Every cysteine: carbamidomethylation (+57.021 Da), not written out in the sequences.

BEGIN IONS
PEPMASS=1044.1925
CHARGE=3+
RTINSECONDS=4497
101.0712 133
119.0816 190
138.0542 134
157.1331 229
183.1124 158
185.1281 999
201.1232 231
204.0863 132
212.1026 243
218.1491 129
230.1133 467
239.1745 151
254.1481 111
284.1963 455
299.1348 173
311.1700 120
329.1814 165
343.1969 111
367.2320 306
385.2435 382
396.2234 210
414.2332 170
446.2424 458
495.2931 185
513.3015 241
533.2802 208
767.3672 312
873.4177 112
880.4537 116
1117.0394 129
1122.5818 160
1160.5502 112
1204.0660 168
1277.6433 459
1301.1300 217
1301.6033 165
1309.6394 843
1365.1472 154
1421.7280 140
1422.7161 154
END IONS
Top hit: LAVTQPNSSFFAGM[Oxidation]LEGELNKLSFSPMAK [confident, 99%]
Error: +1.3 ppm
Observed mass: 3129.556 Da
Residues whose order the peaks leave open: L1-A2, P6-N7, F10-E16, G17-L19, N20-K21, S23-F24, P26-M27, A28-K29
Matched peaks: 101.0712 -> imm(Q) | 157.1331 -> a2 | 185.1281 -> b2 | 201.1232 -> y2-17 | 212.1026 -> int PN | 218.1491 -> y2 | 230.1133 -> int TQ | 284.1963 -> b3 | 299.1348 -> int PNS | 311.1700 -> int VTQ-18 | 329.1814 -> int VTQ | 367.2320 -> b4-18 | 385.2435 -> b4 | 446.2424 -> y4 | 495.2931 -> b5-18 | 513.3015 -> b5 | 533.2802 -> y5 | 767.3672 -> y7 | 880.4537 -> y8 | 1117.0394 -> y20^2 | 1122.5818 -> y10 | 1160.5502 -> y21^2 | 1204.0660 -> y22^2 | 1301.1300 -> y24-17^2 | 1309.6394 -> y24^2 | 1365.1472 -> y25-17^2 | 1421.7280 -> y13

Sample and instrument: The biological source of the sample is Homo sapiens. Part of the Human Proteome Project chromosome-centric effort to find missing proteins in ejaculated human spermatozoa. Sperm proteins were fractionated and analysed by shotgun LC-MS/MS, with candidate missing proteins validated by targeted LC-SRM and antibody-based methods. Sample conditions: material: ejaculated spermatozoa. For digestion, trypsin was used. The fragments were produced by HCD.